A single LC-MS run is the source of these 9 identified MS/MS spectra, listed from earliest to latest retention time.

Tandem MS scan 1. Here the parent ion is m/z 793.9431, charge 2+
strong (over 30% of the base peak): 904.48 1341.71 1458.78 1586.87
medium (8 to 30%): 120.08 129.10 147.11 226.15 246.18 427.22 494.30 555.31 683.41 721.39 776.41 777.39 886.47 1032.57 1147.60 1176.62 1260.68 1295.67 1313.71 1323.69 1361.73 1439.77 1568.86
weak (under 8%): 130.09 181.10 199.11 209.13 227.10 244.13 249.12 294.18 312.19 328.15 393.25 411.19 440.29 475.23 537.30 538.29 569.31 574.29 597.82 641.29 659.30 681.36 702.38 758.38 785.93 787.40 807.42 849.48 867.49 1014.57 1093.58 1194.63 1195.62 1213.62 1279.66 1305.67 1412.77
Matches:
1) KPTLDKPSPETFVK	very strong
Formula: C73H119N17O22 | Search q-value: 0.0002 | Precursor neutral mass: 1585.872 Da
Marked peaks: 120.08 (imm(F)), 129.10 (y1-H2O), 130.09 (y1-NH3), 147.11 (y1), 181.10 (internal PT-H2O), 199.11 (internal PT), 209.13 (b2-NH3), 226.15 (b2), 227.10 (internal PE), 244.13 (internal DK), 246.18 (y2), 249.12 (internal TF), 294.18 (internal PTL-H2O), 312.19 (internal PTL), 328.15 (internal PET), 393.25 (y3), 411.19 (internal PSPE), 427.22 (internal PTLD), 440.29 (b4), 494.30 (y4), 537.30 (b5-H2O), 538.29 (b5-NH3), 555.31 (b5), 574.29 (internal PETFV), 597.82 (b11^2+), 659.30 (internal PSPETF), 681.36 (y12^2+), 683.41 (b6), 702.38 (y6-H2O), 807.42 (y7), 849.48 (b8-H2O), 867.49 (b8), 886.47 (y8-H2O), 904.48 (y8), 1014.57 (y9-H2O), 1032.57 (y9), 1093.58 (b10), 1147.60 (y10), 1176.62 (b11-H2O), 1194.63 (b11), 1260.68 (y11), 1313.71 (a12), 1323.69 (b12-H2O), 1341.71 (b12), 1361.73 (y12), 1458.78 (y13), 1586.87 (parent)

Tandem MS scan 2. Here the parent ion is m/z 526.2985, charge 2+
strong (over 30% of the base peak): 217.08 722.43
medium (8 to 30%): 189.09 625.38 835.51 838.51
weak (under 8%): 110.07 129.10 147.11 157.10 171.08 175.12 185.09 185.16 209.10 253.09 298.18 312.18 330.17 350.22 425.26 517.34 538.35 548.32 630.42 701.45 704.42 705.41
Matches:
1) SELPSLIHR	very strong
Formula: C46H78N14O14 | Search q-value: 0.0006 | Precursor neutral mass: 1050.582 Da
Marked peaks: 110.07 (imm(H)), 157.10 (internal PS-CO), 175.12 (y1), 185.09 (internal PS), 189.09 (a2), 217.08 (b2), 298.18 (internal LPS), 330.17 (b3), 425.26 (y3), 538.35 (y4), 548.32 (internal PSLIH), 625.38 (y5), 704.42 (y6-H2O), 705.41 (y6-NH3), 722.43 (y6), 835.51 (y7)

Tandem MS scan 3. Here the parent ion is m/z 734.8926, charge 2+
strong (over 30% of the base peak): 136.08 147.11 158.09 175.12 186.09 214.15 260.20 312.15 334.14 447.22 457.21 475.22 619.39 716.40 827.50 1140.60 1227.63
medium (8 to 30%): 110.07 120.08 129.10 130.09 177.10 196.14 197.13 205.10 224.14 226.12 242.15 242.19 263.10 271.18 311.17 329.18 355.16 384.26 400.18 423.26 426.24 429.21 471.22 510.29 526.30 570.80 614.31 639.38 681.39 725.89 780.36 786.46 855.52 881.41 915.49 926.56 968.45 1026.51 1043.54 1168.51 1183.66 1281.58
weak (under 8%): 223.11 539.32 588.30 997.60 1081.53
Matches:
1) QISPQEFIHELK	very strong
Formula: C67H105N17O20 | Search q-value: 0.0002 | Precursor neutral mass: 1467.771 Da
Marked peaks: 110.07 (imm(H)), 120.08 (imm(F)), 129.10 (y1-H2O), 130.09 (y1-NH3), 147.11 (y1), 214.15 (a2), 224.14 (b2-H2O), 242.15 (b2), 242.19 (y2-H2O), 260.20 (y2), 311.17 (b3-H2O), 312.15 (b3-NH3), 329.18 (b3), 355.16 (internal PQE), 426.24 (b4), 526.30 (y4), 570.80 (y9^2+), 614.31 (y10^2+), 639.38 (y5), 725.89 (parent-H2O^2+), 786.46 (y6), 915.49 (y7), 1026.51 (y8-NH3), 1043.54 (y8), 1140.60 (y9), 1227.63 (y10)

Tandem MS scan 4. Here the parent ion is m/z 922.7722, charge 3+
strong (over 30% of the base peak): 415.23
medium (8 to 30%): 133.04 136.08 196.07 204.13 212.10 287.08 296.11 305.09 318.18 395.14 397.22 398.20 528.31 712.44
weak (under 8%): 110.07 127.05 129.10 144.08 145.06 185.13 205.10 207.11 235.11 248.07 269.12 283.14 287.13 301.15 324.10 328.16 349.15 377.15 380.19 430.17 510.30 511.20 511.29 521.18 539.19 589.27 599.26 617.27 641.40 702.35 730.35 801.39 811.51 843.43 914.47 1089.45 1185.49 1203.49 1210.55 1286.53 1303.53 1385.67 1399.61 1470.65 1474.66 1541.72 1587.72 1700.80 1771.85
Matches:
1) GSC[+57.0215]YALTYNTHIDEDNTVALLPNGK	strong
Formula: C119H184N32O42S | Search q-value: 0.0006 | Precursor neutral mass: 2765.295 Da
Marked peaks: 110.07 (imm(H)), 127.05 (b2-H2O), 129.10 (y1-H2O), 133.04 (imm(C(cam))), 136.08 (imm(Y)), 145.06 (b2), 185.13 (internal AL), 204.13 (y2), 207.11 (internal YA-CO), 212.10 (internal PN), 235.11 (internal YA), 248.07 (internal SC[+57.0215]), 269.12 (internal PNG), 287.08 (b3-H2O), 296.11 (internal C[+57.0215]Y-CO), 301.15 (y3-NH3), 305.09 (b3), 318.18 (y3), 324.10 (internal C[+57.0215]Y), 395.14 (internal C[+57.0215]YA), 397.22 (y4-H2O), 398.20 (y4-NH3), 415.23 (y4), 511.20 (a5), 511.29 (y5-NH3), 521.18 (b5-H2O), 528.31 (y5), 539.19 (b5), 641.40 (y6), 712.44 (y7), 811.51 (y8), 1385.67 (y13)

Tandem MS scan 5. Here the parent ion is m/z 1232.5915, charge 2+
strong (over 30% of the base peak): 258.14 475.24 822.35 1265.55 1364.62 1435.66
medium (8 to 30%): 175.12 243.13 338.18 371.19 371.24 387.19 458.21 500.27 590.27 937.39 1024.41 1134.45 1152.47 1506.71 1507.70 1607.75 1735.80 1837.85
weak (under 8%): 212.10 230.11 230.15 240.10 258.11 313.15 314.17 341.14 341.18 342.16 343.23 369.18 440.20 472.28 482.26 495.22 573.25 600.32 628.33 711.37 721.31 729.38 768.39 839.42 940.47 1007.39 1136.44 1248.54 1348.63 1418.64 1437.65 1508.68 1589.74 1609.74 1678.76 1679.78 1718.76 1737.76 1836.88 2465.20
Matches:
1) SGILEQTGATAAVLQSDTMDHYR	very strong
Formula: C103H166N30O38S | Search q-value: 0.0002 | Precursor neutral mass: 2463.168 Da
Marked peaks: 175.12 (y1), 212.10 (internal QT-H2O), 230.11 (internal QT), 230.15 (a3), 240.10 (internal EQ-H2O), 243.13 (internal LE), 258.11 (internal EQ), 258.14 (b3), 338.18 (y2), 343.23 (a4), 371.24 (b4), 458.21 (y3-NH3), 475.24 (y3), 482.26 (b5-H2O), 500.27 (b5), 573.25 (y4-NH3), 590.27 (y4), 628.33 (b6), 711.37 (b7-H2O), 721.31 (y5), 729.38 (b7), 768.39 (b8-H2O), 822.35 (y6), 839.42 (b9-H2O), 937.39 (y7), 940.47 (b10-H2O), 1007.39 (y8-NH3), 1024.41 (y8), 1134.45 (y9-H2O), 1152.47 (y9), 1248.54 (y10-NH3), 1265.55 (y10), 1364.62 (y11), 1418.64 (y12-NH3), 1435.66 (y12), 1506.71 (y13), 1507.70 (y13 iso1), 1589.74 (y14-H2O), 1607.75 (y14), 1678.76 (y15), 1718.76 (y16-NH3), 1735.80 (y16), 1836.88 (y17)

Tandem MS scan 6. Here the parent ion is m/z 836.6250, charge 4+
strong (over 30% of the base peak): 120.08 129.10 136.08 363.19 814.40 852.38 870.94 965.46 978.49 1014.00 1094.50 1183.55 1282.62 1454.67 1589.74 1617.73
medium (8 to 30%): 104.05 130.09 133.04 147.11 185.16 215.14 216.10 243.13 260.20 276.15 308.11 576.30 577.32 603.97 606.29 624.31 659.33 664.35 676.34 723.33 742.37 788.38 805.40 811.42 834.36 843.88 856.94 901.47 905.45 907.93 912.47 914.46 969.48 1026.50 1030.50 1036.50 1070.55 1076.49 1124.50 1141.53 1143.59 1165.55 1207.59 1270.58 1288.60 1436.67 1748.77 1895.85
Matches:
1) KSDGVHTVETEVGDYMFC[+57.0215]FDNTFSTISEK	very strong
Formula: C145H215N35O52S2 | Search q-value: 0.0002 | Precursor neutral mass: 3342.471 Da
Marked peaks: 104.05 (imm(M)), 120.08 (imm(F)), 129.10 (y1-H2O), 130.09 (y1-NH3), 133.04 (imm(C(cam))), 136.08 (imm(Y)), 147.11 (y1), 215.14 (internal TI), 216.10 (internal NT), 276.15 (y2), 308.11 (internal FC[+57.0215]), 363.19 (y3), 577.32 (y5), 624.31 (b6), 664.35 (y6), 811.42 (y7), 912.47 (y8), 1026.50 (y9), 1036.50 (b10-H2O), 1124.50 (y10-NH3), 1141.53 (y10), 1165.55 (b11-H2O), 1183.55 (b11), 1270.58 (y11-H2O), 1282.62 (b12), 1288.60 (y11), 1436.67 (b14-H2O), 1454.67 (b14), 1589.74 (a15), 1617.73 (b15), 1748.77 (b16), 1895.85 (b17)

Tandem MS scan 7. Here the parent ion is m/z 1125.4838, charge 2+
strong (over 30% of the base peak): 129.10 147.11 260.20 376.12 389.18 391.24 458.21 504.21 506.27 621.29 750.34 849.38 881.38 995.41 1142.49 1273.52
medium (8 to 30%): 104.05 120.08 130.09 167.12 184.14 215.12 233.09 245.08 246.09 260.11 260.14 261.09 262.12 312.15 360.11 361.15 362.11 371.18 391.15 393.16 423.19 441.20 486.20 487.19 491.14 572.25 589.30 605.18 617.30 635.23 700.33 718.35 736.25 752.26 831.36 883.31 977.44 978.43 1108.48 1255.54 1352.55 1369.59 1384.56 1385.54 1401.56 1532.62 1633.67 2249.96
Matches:
1) KMEDLTMQMFNMEDDMLK	very strong
Formula: C93H152N22O32S5 | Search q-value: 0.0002 | Precursor neutral mass: 2248.953 Da
Marked peaks: 104.05 (imm(M)), 120.08 (imm(F)), 129.10 (y1-H2O), 130.09 (y1-NH3), 147.11 (y1), 233.09 (internal TM), 245.08 (internal ED), 246.09 (internal NM), 260.11 (internal MQ), 260.14 (b2), 260.20 (y2), 261.09 (internal ME), 262.12 (internal FN), 360.11 (internal EDD), 361.15 (internal TMQ), 371.18 (b3-H2O), 376.12 (internal MED), 389.18 (b3), 391.15 (internal MQM), 391.24 (y3), 393.16 (internal MFN), 486.20 (b4-H2O), 487.19 (b4-NH3), 491.14 (internal MEDD), 504.21 (b4), 506.27 (y4), 589.30 (a5), 617.30 (b5), 621.29 (y5), 700.33 (b6-H2O), 718.35 (b6), 750.34 (y6), 831.36 (b7-H2O), 849.38 (b7), 881.38 (y7), 977.44 (b8), 995.41 (y8), 1108.48 (b9), 1142.49 (y9), 1255.54 (b10), 1273.52 (y10), 1352.55 (b11-NH3), 1369.59 (b11), 1384.56 (y11-NH3), 1401.56 (y11), 1532.62 (y12), 1633.67 (y13), 2249.96 (parent)

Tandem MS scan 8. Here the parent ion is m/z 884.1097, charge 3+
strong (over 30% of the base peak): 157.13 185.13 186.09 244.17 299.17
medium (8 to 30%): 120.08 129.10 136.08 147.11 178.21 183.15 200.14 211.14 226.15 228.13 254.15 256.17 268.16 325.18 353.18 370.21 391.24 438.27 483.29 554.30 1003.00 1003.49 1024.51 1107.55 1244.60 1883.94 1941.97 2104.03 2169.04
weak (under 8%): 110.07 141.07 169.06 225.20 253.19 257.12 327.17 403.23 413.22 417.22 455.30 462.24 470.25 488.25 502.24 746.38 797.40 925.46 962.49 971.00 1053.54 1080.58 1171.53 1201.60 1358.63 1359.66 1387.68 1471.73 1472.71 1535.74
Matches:
1) AIANLYGPLMALNHM[+15.9949]VQQDYFPK	very strong
Formula: C121H184N30O33S2 | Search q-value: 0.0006 | Precursor neutral mass: 2649.307 Da
Marked peaks: 110.07 (imm(H)), 120.08 (imm(F)), 129.10 (y1-H2O), 136.08 (imm(Y)), 147.11 (y1), 157.13 (a2), 183.15 (internal PL-CO), 185.13 (b2), 186.09 (internal AN), 200.14 (internal NL-CO), 211.14 (internal PL), 226.15 (y2-H2O), 228.13 (internal NL), 244.17 (y2), 256.17 (b3), 257.12 (internal QQ), 268.16 (internal GPL), 299.17 (internal IAN), 353.18 (b4-NH3), 370.21 (b4), 391.24 (y3), 455.30 (a5), 483.29 (b5), 554.30 (y4), 1024.51 (y8), 1107.55 (y9-CH4SO), 1171.53 (y9), 1244.60 (y10-CH4SO), 1471.73 (y12-CH4SO), 1535.74 (y12), 1883.94 (y16-CH4SO), 2104.03 (y18-CH4SO)

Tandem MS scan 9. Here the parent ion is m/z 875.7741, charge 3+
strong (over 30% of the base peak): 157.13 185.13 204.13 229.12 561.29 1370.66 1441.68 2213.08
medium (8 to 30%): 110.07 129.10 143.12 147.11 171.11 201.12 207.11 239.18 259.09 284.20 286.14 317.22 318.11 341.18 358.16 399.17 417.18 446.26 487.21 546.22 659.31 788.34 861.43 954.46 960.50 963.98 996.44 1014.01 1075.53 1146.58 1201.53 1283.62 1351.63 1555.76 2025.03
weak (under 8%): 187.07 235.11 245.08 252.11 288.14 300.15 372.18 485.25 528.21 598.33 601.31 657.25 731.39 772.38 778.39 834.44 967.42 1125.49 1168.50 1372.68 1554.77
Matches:
1) LAVEGMVEELIASH[+15.9949]ADVNAVDELGK	very strong
Formula: C112H185N29O41S | Precursor neutral mass: 2624.300 Da
Marked peaks: 110.07 (imm(H)), 129.10 (y1-H2O), 143.12 (internal AV-CO), 147.11 (y1), 157.13 (a2), 171.11 (internal AV), 185.13 (b2), 187.07 (internal EG), 201.12 (internal VE-CO), 204.13 (y2), 229.12 (internal VE), 245.08 (internal DE), 259.09 (internal EE), 284.20 (b3), 286.14 (internal VEG), 288.14 (internal GMV), 300.15 (internal AVE), 317.22 (y3), 318.11 (internal EGM), 358.16 (internal VEE), 372.18 (internal EEL), 417.18 (internal VEGM), 446.26 (y4), 561.29 (y5), 731.39 (y7), 834.44 (y16^2+), 954.46 (y18-H2O^2+), 1283.62 (y12), 1370.66 (y13), 1441.68 (y14), 1554.77 (y15), 1555.76 (y15 iso1), 2025.03 (y19), 2213.08 (y21)

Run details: Cell line proteomes, likely fractionated for deep coverage and in part stable isotope labelled; LC-MS/MS on Orbitrap Fusion Lumos; reprocessed with MaxQuant. For digestion, trypsin was used. These spectra were measured on Orbitrap Fusion Lumos.